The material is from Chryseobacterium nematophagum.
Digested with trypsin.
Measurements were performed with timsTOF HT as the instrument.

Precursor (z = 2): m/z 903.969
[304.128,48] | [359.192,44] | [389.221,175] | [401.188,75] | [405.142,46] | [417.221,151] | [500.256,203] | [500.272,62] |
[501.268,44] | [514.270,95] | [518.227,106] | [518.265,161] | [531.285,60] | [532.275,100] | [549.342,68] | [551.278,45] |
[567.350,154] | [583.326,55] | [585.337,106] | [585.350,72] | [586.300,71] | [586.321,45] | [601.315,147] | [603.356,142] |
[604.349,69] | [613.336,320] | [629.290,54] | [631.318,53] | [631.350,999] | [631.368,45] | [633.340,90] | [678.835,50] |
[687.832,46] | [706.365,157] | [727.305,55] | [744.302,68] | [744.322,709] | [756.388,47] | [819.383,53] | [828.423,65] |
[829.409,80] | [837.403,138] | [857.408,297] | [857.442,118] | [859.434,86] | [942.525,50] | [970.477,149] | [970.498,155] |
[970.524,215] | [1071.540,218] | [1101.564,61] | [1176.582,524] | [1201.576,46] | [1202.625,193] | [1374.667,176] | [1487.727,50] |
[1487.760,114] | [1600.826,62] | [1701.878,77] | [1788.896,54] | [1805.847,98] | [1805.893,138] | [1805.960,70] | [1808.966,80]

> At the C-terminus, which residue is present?
Serine, S.

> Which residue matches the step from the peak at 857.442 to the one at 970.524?
They sit 113.082 apart, and that matches leucine or isoleucine (L/I) (residue mass 113.084).

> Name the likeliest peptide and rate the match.
- VM[Oxidation]GITIPEIMTGDILTS | 99%

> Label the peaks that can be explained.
{"631.350": "b6", "1176.582": "y11", "613.336": "b6-H2O", "970.524": "b9", "500.256": "b5-H2O", "1202.625": "b11", "1374.667": "b13", "389.221": "a4", "518.265": "b5", "706.365": "y7", "567.350": "b6-CH4SO", "417.221": "b4", "603.356": "a6", "837.403": "y8", "857.442": "b8", "1487.760": "b14", "1701.878": "b16", "1600.826": "b15", "1101.564": "b10", "819.383": "y8-H2O", "304.128": "b3", "405.142": "MTGD internal"}

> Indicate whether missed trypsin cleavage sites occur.
No.

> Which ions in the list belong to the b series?
b3, b4, b5, b6, b8, b9, b10, b11, b13, b14, b15 and b16.

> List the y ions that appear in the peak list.
y7, y8 and y11.